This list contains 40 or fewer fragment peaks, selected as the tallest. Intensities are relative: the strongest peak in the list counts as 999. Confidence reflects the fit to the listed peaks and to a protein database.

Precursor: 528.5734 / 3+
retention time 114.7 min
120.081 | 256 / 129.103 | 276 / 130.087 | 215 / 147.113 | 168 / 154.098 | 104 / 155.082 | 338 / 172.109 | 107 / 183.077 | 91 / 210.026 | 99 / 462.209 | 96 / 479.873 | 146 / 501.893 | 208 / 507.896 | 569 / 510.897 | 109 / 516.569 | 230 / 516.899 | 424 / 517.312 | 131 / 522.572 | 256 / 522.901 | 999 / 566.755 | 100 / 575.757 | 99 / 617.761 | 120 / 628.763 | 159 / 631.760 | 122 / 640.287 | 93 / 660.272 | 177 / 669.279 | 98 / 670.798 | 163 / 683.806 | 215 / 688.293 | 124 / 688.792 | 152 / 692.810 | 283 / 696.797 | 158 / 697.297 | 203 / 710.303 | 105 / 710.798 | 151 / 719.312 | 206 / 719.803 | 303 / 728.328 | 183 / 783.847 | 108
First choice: QASFISSFFPEGTK plus a calcium ion in place of two protons (+37.947 Da), site not determined (less likely)
Neutral mass: 1582.698 Da
Peak identities:
147.113	y1
575.757	y10++
692.810	y12++
462.209	y12+++
728.328	y13++
129.103	y1-H2O
130.087	y1-NH3
566.755	y10-H2O++
640.287	y11-H2O++
683.806	y12-H2O++
719.312	y13-H2O++
719.803	y13-NH3++
183.077	b2-NH3
172.109	a2
522.572	p-H2O+++
522.901	p-NH3+++
120.081	immonium F

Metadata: The proteins were cleaved with trypsin. Instrument | Q Exactive.